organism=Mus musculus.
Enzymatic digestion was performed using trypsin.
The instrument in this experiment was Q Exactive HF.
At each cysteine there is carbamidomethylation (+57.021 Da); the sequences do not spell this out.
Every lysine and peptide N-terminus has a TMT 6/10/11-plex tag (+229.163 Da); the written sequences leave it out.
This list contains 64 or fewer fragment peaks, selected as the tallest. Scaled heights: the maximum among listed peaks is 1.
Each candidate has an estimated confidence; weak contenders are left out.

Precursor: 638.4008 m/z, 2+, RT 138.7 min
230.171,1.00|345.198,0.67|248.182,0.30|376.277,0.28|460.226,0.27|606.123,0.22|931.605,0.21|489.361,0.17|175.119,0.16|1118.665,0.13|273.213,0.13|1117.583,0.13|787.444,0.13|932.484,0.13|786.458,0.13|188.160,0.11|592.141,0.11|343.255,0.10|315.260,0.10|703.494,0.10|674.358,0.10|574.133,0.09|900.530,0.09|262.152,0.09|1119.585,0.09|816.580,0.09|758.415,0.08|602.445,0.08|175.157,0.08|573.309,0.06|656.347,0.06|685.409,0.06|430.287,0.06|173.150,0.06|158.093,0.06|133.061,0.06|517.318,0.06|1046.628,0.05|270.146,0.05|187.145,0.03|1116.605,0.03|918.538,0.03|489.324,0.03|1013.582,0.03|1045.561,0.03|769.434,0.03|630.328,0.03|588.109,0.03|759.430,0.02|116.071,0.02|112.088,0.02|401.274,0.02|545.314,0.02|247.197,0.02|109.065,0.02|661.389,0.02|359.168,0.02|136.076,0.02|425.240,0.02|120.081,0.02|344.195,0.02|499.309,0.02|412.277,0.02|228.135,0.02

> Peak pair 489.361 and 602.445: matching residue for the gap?
The gap comes to 113.084. The residue that fits is leucine or isoleucine (L/I), residue mass 113.084.

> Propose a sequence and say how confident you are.
  N[Deamidated]DITLLK | very strong, 99%

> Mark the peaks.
{"intact tag": 230.17, "b1": 345.20, "y1": 376.28, "b2": 460.23, "y2": 489.36, "a3": 545.31, "b3": 573.31, "y3": 602.45, "b4-H2O": 656.35, "b4": 674.36, "y4": 703.49, "b5-H2O": 769.43, "b5": 787.44, "y5": 816.58, "b6": 900.53, "y6": 931.61}

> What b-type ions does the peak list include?
b1, b2, b3, b4, b5 and b6.

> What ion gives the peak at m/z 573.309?
The annotation at m/z 573.309 is b3, which stands for the first 3 residues (NDI), charge 1+.

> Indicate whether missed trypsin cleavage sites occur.
No.